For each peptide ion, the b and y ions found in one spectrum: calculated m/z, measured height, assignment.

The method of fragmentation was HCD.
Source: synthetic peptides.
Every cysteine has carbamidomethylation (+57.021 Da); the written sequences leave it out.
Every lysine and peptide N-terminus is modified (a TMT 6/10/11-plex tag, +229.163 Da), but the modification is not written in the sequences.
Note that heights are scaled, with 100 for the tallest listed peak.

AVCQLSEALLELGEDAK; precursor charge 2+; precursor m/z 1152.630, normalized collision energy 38
301.207; 53 = b1
376.276; 34 = y1
400.276; 38 = b2
447.313; 100 = y2
560.306; 27 = b3
562.340; 21 = y3
688.365; 45 = b4
691.382; 7 = y4
748.404; 32 = y5
801.449; 29 = b5
861.488; 26 = y6
888.481; 15 = b6
990.531; 17 = y7
1017.524; 27 = b7
1088.561; 28 = b8
1103.615; 14 = y8
1201.645; 21 = b9
1216.699; 9 = y9
1287.736; 8 = y10
1314.729; 10 = b10
1416.778; 3 = y11
1443.771; 9 = b11
1503.810; 7 = y12
1556.856; 2 = b12
1616.894; 2 = y13
1744.953; 1 = y14
1857.947; 1 = b15
1904.984; 1 = y15

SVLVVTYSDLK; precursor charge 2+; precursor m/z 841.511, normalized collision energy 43
317.202; 62 = b1
376.276; 32 = y1
416.271; 78 = b2
489.360; 49 = y2
529.355; 100 = b3
604.387; 7 = y3
628.423; 55 = b4
691.419; 12 = y4
727.492; 19 = b5
828.539; 8 = b6
854.482; 8 = y5
955.530; 11 = y6
1054.598; 9 = y7
1153.667; 4 = y8
1193.661; 3 = b9
1266.751; 2 = y9

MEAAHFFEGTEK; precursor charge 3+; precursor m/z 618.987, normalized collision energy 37
361.211; 3 = b1
376.276; 19 = y1
385.197; 65 = b5^2
458.731; 13 = b6^2
490.253; 9 = b2
505.318; 10 = y2
532.265; 3 = b7^2
561.290; 24 = b3
596.787; 3 = b8^2
606.366; 9 = y3
625.297; 1 = b9^2
632.328; 100 = b4
663.387; 31 = y4
769.386; 15 = b5
792.430; 25 = y5
916.455; 1 = b6
939.498; 23 = y6
1086.567; 7 = y7

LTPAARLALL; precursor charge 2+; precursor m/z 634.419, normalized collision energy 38
132.102; 5 = y1
245.186; 22 = y2
316.223; 1 = y3
343.254; 100 = b1
412.771; 3 = y8^2
420.269; 55 = b6^2
444.302; 76 = b2
476.811; 10 = b7^2
512.329; 33 = b8^2
568.871; 38 = b9^2
585.408; 4 = y5
612.392; 84 = b4
656.445; 4 = y6
683.429; 13 = b5
727.482; 3 = y7
824.535; 55 = y8
925.583; 38 = y9
952.614; 1 = b7
1023.651; 1 = b8

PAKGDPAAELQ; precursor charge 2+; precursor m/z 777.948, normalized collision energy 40
147.076; 14 = y1
260.160; 5 = y2
398.260; 4 = b2
464.287; 100 = b5^2
512.813; 4 = b6^2
548.332; 16 = b7^2
583.850; 12 = b8^2
648.372; 13 = b9^2
755.518; 2 = b3
927.566; 9 = b5
1095.656; 1 = b7
1166.693; 1 = b8
1295.736; 1 = b9

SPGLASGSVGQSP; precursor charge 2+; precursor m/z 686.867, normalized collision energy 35
116.071; 79 = y1
203.103; 96 = y2
317.202; 42 = b1
331.161; 3 = y3
388.183; 4 = y4
471.276; 16 = b3
584.361; 64 = b4
655.398; 82 = b5
742.430; 33 = b6
799.451; 29 = b7
886.483; 100 = b8
985.552; 38 = b9
1042.573; 35 = b10
1170.632; 23 = b11
1257.664; 6 = b12

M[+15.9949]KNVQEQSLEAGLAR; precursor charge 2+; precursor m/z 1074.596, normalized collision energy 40
175.119; 87 = y1
246.156; 14 = y2
359.240; 8 = y3
416.262; 20 = y4
487.299; 100 = y5
616.341; 9 = y6
729.425; 16 = y7
816.457; 21 = y8
886.497; 15 = y14^2
944.516; 47 = y9
1073.559; 21 = y10
1201.617; 30 = y11
1300.686; 24 = y12
1414.729; 20 = y13

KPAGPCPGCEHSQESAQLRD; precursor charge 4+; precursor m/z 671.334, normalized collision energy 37
134.045; 1 = y1
290.146; 8 = y2
294.218; 46 = b1^2
342.744; 4 = b2^2
378.263; 17 = b3^2
403.230; 8 = y3
406.773; 42 = b4^2
455.300; 4 = b5^2
531.289; 9 = y4
535.315; 100 = b6^2
550.615; 42 = b11^3
579.625; 27 = b12^3
583.841; 1 = b7^2
585.779; 16 = y10^2
587.428; 35 = b1
602.326; 15 = y5
612.352; 45 = b8^2
622.311; 12 = b13^3
665.326; 18 = b14^3
689.358; 47 = y6
692.367; 40 = b9^2
694.336; 7 = b15^3
699.302; 2 = y19^3
718.015; 4 = b16^3
730.315; 2 = y12^2
755.518; 5 = b3
756.889; 66 = b10^2
758.826; 2 = y13^2
760.702; 3 = b17^3
807.352; 18 = y14^2
812.539; 4 = b4
818.400; 39 = y7
825.418; 4 = b11^2
935.894; 2 = y16^2
946.459; 30 = y8
964.405; 3 = y17^2
1033.491; 62 = y9
1048.450; 6 = y19^2
1069.623; 6 = b6
1170.550; 12 = y10
1299.592; 3 = y11
1459.623; 2 = y12
1613.697; 3 = y14

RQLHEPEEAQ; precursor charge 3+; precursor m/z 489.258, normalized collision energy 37
147.076; 55 = y1
218.114; 14 = y2
314.211; 1 = b3^2
382.740; 32 = b4^2
386.271; 3 = b1
447.261; 85 = b5^2
495.788; 17 = b6^2
514.330; 2 = b2
560.309; 86 = b7^2
624.830; 100 = b8^2
627.414; 5 = b3
660.349; 18 = b9^2
764.473; 8 = b4
893.515; 15 = b5

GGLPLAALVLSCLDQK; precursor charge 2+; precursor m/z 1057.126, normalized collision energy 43
287.192; 17 = b1
344.213; 91 = b2
376.276; 26 = y1
457.297; 100 = b3
504.334; 51 = y2
554.350; 15 = b4
619.361; 13 = y3
667.434; 41 = b5
732.445; 6 = y4
738.471; 46 = b6
809.508; 47 = b7
892.476; 8 = y5
922.592; 25 = b8
979.508; 13 = y6
1021.661; 10 = b9
1092.592; 10 = y7
1134.745; 4 = b10
1191.661; 5 = y8
1221.777; 1 = b11
1304.745; 2 = y9
1375.782; 2 = y10
1446.819; 2 = y11
1656.956; 1 = y13

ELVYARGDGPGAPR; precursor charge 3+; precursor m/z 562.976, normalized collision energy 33
175.119; 11 = y1
249.145; 4 = y5^2
272.172; 8 = y2
277.656; 2 = y6^2
343.209; 2 = y3
359.213; 8 = b1
400.230; 3 = y4
441.731; 2 = y9^2
472.297; 9 = b2
477.249; 2 = y10^2
481.287; 14 = b6^2
497.283; 8 = y5
509.798; 1 = b7^2
554.305; 60 = y6
558.781; 3 = y11^2
567.311; 100 = b8^2
571.365; 21 = b3
595.822; 8 = b9^2
608.315; 4 = y12^2
664.857; 11 = y13^2
669.331; 3 = y7
672.859; 14 = b11^2
708.378; 30 = b12^2
726.353; 10 = y8
734.429; 9 = b4
756.904; 6 = b13^2
805.466; 3 = b5